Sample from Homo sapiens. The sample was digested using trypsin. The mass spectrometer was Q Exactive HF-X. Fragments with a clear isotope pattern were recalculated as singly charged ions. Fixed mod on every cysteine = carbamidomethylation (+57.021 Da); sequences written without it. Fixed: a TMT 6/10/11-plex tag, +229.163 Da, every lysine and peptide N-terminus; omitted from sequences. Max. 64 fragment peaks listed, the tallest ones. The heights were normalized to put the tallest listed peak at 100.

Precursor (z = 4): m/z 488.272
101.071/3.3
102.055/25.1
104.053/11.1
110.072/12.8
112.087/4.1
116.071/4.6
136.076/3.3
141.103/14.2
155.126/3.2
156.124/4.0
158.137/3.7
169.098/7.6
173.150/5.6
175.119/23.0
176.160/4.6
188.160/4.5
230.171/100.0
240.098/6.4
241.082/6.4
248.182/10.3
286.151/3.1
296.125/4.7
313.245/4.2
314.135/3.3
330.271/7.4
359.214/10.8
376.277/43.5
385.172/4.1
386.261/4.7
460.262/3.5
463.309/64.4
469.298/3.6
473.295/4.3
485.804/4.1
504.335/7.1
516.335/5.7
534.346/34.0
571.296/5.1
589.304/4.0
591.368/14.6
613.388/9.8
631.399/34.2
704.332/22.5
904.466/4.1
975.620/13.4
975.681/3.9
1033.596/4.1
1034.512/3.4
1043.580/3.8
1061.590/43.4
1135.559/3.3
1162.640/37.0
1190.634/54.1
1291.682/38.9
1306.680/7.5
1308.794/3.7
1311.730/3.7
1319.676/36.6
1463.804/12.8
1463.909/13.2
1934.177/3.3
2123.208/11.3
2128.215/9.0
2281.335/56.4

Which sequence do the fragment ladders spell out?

The neutral mass calculated from the precursor m/z 488.272 and charge 4+ is 1949.059 Da.

From the C-terminus, the y series, with water plus one proton (19.018) as its origin:
y1 376.277: +357.259 = K(+229.16)
y2 463.309: +87.032 = S
y3 534.346: +71.037 = A
y4 631.399: +97.053 = P
Gap between the last y ion and the whole peptide (MH+): 1318.67 = a gap of unknown composition

b ions in order from the N-terminus, measured from a proton (1.007):
b1 359.214: +358.207 = E with the terminal +229.16
b3 589.304: +230.090 = maybe E + T, or M + V; order not shown
b4 704.332: +115.028 = D
b5 1061.590: +357.258 = K(+229.16)
b6 1190.634: +129.044 = E
b7 1319.676: +129.042 = E

These singly charged ions give only part of the sequence: E[230.090]DKEEPASK.

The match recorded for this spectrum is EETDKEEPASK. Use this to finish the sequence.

- ET: calculated 230.090, observed 230.090
The peptide's calculated mass is 1949.056 Da.

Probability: 0.98
Fragment ions: 376.277 y1, 463.309 y2, 534.346 y3, 631.399 y4, 359.214 b1, 589.304 b3, 704.332 b4, 1061.590 b5, 1190.634 b6, 1319.676 b7, 516.335 y3-H2O, 613.388 y4-H2O, 571.296 b3-H2O, 1043.580 b5-H2O, 460.262 a2, 1033.596 a5, 1162.640 a6, 1291.682 a7, 141.103 int(PA-CO), 169.098 int(PA), 385.172 int(EPAS), 473.295 int(DK), 102.055 imm E, 230.171 cleaved tag